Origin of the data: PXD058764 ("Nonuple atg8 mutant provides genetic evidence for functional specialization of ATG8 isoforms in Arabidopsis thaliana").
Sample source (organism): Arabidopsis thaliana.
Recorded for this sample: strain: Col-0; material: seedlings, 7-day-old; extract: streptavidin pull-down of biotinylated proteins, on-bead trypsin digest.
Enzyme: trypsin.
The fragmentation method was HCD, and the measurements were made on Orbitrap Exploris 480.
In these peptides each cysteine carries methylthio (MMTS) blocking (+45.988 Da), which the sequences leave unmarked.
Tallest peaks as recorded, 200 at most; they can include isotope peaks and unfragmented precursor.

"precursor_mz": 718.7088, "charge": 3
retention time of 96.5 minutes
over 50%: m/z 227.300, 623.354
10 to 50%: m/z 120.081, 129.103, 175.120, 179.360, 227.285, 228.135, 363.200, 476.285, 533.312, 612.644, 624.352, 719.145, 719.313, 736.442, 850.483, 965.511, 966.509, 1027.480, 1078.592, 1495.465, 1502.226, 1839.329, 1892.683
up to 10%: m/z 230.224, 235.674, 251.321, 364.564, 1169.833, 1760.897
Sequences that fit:
1. VFKEEEINSLDNLFLTSR [strong]
PTMs: none
Elemental formula: C96H152N24O32
Theoretical neutral mass: 2153.1004 Da
Precursor error: +1.9 ppm
Matched intensity: 46%
Backbone bonds with an ion: 8 of 17
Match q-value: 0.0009
Observed mass: 2153.105 Da
Residues whose order the peaks leave open: V1-S9, T16-S17
Labelled peaks: immonium F (120.08), y1 (175.12), int(IN) (228.14), y3 (363.20), y4 (476.29), y5 (623.35), y5 M+1 (624.35), y6 (736.44), y7 (850.48), y8 (965.51), y8 M+1 (966.51), y9 (1078.59)